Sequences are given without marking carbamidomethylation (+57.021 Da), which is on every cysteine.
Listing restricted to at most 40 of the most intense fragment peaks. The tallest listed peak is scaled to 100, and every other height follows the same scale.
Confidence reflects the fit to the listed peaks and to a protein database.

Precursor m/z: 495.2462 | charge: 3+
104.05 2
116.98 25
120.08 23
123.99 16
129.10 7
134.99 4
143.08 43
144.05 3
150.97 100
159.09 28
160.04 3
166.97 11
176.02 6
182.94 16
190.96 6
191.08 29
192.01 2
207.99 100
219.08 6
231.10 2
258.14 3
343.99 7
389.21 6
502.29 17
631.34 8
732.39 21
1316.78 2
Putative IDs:
* SMWSFLTELNQK	high
PTMs: none | Calculated mass: 1482.7177 Da | Precursor error: -0.6 ppm | Matched intensity: 30% | Bond coverage: 5 of 11 | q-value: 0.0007 | Protein: ABC transporter-ATP binding subunit (yadG, Q88LN4) | Organism: Pseudomonas putida
Labelled peaks: imm M 104.05; imm F 120.08; y1-H2O+ 129.10; imm W 159.09; a2+ 191.08; b2+ 219.08; y2-NH3+ 258.14; y3+ 389.21; y4+ 502.29; y5+ 631.34; y6+ 732.39

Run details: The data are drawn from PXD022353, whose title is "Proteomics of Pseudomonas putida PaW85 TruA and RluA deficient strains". Species sampled: Pseudomonas putida KT2440. Conditions of this sample: strain: PaW85 (KT2440 isogenic); material: whole cells; genotype: truA deletion; medium: M9 glucose + casamino acids; time: mid-log phase. Proteins were proteolysed with trypsin. The mass spectrometer was LTQ Orbitrap XL.